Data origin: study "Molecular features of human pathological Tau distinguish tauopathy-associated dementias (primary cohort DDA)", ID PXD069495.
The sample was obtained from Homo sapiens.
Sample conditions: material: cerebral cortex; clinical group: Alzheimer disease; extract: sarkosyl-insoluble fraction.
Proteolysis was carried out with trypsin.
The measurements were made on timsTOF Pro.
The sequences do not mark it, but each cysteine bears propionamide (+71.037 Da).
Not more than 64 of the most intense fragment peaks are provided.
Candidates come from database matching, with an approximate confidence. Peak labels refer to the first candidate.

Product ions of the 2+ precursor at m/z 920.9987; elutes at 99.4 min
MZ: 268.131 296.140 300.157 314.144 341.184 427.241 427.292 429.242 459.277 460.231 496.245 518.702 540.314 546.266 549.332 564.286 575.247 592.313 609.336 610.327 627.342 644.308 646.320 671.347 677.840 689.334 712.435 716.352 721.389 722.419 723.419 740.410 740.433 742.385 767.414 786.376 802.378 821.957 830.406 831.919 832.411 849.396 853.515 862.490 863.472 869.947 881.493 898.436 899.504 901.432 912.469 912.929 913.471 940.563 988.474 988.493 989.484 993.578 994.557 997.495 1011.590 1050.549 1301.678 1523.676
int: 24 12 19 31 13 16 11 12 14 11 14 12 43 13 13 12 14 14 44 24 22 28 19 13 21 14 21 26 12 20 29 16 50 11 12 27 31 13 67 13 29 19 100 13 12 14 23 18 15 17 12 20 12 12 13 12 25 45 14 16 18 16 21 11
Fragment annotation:
  646.32 y6
  830.41 y8
  901.43 y9
  988.47 y10
  1301.68 y13
  314.14 b3
  540.31 b5
  627.34 b6
  740.43 b7
  853.52 b8
  940.56 b9
  1011.59 b10
  296.14 b3-H2O
  609.34 b6-H2O
  610.33 b6-NH3
  722.42 b7-H2O
  993.58 b10-H2O
  994.56 b10-NH3
  712.44 a7
  912.47 p-NH3^2
  427.29 int. LLSL
  644.31 int. PSTMLN
Ranking:
1. NAQLLSLISAPSTMLNPA (prob. 0.90)
Explained intensity: 48% | Bond coverage: 8 of 17 | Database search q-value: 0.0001 | Protein: Nck-associated protein 1 (NCKAP1, Q9Y2A7) | Residues: 226-243 | Residues the ladder does not order: N1-Q3, P11-S12, T13-A18